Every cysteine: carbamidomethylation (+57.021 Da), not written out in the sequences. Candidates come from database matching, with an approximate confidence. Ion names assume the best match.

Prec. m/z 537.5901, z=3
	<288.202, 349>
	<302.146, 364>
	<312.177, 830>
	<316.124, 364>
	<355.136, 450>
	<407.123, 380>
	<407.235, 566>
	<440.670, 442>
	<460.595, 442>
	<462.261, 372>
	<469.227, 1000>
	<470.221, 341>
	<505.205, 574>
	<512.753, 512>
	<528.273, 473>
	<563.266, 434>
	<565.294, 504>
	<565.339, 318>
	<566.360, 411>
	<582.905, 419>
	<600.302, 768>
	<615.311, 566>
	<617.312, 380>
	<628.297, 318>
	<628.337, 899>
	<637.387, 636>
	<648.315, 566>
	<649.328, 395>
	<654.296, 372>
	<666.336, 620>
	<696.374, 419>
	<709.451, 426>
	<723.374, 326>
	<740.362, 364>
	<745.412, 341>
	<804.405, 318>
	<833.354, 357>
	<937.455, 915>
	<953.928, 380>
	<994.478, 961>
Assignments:
- y2, 312.177
- b2, 316.124
- b3-18, 355.136
- y8^2, 469.227
- y9^2, 512.753
- y10^2, 563.266
- y12^2, 648.315
- y8, 937.455
Candidate peptides:
* EWGLTSPDANIDHR - 90%
PTMs: none | Molecular formula: C69H103N21O24 | Explained intensity: 26% | Bond coverage: 5 of 13 | Protein match: DUF1287 domain-containing protein (CCNA_01443, A0A0H3C837) | Organism: Caulobacter vibrioides | Neutral mass: 1609.748 Da | Order not fixed by the main ion series: E1-W2, G3-L4, P7-D12, H13-R14

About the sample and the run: Sample species: Caulobacter vibrioides NA1000. For digestion, trypsin was used. The spectra were recorded on timsTOF Pro.